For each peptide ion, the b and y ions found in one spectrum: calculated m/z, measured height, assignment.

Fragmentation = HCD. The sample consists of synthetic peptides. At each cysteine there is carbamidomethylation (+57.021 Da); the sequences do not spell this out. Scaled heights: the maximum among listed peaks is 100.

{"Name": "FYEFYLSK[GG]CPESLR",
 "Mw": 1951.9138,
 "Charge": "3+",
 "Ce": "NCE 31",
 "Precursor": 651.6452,
 "peaks": [[175.119,11,"y1"],[301.169,16,"y5++"],[311.139,48,"b2"],[375.235,20,"y3"],[381.184,8,"y6++"],[440.182,47,"b3"],[502.253,15,"y7++"],[504.278,9,"y4"],[545.769,18,"y8++"],[601.330,100,"y5"],[602.311,40,"y9++"],[683.843,12,"y10++"],[757.377,14,"y11++"],[761.361,64,"y6"],[821.898,12,"y12++"],[903.430,10,"y13++"],[1003.499,23,"y7"],[1090.531,56,"y8"],[1203.615,25,"y9"]]}

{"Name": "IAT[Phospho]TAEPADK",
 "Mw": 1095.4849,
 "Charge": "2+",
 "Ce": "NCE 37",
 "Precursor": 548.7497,
 "peaks": [[147.113,9,"y1"],[185.128,18,"b2"],[262.140,17,"y2"],[333.177,5,"y3"],[366.142,2,"b3"],[366.182,2,"y7++"],[430.230,100,"y4"],[559.272,13,"y5"],[630.309,29,"y6"],[731.357,23,"y7"]]}

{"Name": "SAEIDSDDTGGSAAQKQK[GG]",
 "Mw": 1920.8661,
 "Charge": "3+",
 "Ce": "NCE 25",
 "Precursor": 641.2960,
 "peaks": [[131.081,28,"y1++"],[159.076,35,"b2"],[261.156,11,"y1"],[288.119,49,"b3"],[358.706,3,"y5++"],[389.214,4,"y2"],[394.225,2,"y6++"],[401.203,10,"b4"],[437.741,2,"y7++"],[466.251,2,"y8++"],[494.762,4,"y9++"],[516.230,4,"b5"],[517.309,11,"y3"],[545.286,7,"y10++"],[602.799,6,"y11++"],[645.368,11,"y4"],[660.313,11,"y12++"],[703.829,31,"y13++"],[716.405,17,"y5"],[761.342,100,"y14++"],[787.442,6,"y6"],[817.884,76,"y15++"],[833.316,2,"b8"],[874.474,4,"y7"],[882.406,51,"y16++"],[917.924,2,"y17++"],[931.496,4,"y8"],[934.364,1,"b9"],[988.517,7,"y9"],[1048.406,2,"b11"],[1089.565,3,"y10"],[1135.439,1,"b12"],[1204.592,2,"y11"]]}

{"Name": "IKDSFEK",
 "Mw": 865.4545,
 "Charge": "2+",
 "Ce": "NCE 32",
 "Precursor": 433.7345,
 "peaks": [[147.113,17,"y1"],[242.186,3,"b2"],[276.155,14,"y2"],[357.213,3,"b3"],[377.193,27,"y6++"],[423.224,10,"y3"],[510.256,26,"y4"],[625.283,100,"y5"],[753.378,75,"y6"]]}

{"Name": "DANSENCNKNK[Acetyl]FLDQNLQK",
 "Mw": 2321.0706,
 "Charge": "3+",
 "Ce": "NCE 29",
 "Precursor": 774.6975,
 "peaks": [[147.113,35,"y1"],[187.071,48,"b2"],[275.171,27,"y2"],[301.114,16,"b3"],[388.255,9,"y3"],[502.298,14,"y4"],[630.357,45,"y5"],[659.278,29,"b11++"],[709.394,10,"y11++"],[745.384,87,"y6"],[766.415,11,"y12++"],[846.430,28,"y13++"],[858.468,100,"y7"],[903.452,57,"y14++"],[967.973,15,"y15++"],[1005.536,81,"y8"],[1011.489,42,"y16++"],[1068.511,31,"y17++"],[1147.443,26,"b10"],[1175.642,13,"y9"],[1289.685,12,"y10"]]}

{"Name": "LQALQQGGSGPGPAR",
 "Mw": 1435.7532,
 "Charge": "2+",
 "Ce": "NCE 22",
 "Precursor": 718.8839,
 "peaks": [[175.119,16,"y1"],[242.150,66,"b2"],[313.187,80,"b3"],[343.209,12,"y3"],[400.230,2,"y4"],[426.271,36,"b4"],[497.283,33,"y5"],[506.252,6,"y11++"],[554.305,60,"y6"],[562.794,13,"y12++"],[598.313,50,"y13++"],[641.337,18,"y7"],[662.342,19,"y14++"],[682.388,34,"b6"],[698.358,28,"y8"],[739.410,12,"b7"],[755.379,94,"y9"],[796.431,8,"b8"],[883.438,100,"y10"],[940.485,12,"b10"],[1011.497,85,"y11"],[1094.559,7,"b12"],[1124.581,37,"y12"],[1195.618,83,"y13"],[1262.649,12,"b14"]]}